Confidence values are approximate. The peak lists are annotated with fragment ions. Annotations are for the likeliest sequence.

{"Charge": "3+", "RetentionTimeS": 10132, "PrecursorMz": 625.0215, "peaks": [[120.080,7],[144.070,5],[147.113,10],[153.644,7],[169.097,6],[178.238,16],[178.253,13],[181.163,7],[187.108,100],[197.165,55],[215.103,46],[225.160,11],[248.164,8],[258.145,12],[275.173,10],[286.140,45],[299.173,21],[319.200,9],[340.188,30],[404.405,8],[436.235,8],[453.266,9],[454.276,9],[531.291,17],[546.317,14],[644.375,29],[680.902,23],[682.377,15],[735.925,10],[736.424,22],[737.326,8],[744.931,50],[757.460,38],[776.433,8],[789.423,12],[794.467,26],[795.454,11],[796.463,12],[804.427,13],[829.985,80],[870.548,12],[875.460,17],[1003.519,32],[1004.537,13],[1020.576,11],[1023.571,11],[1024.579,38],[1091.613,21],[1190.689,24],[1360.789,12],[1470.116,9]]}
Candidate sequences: unknown

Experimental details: The sample was sourced from Caenorhabditis elegans. The proteins were cleaved with trypsin. The spectra come from Orbitrap Fusion Lumos, and fragmentation was by HCD.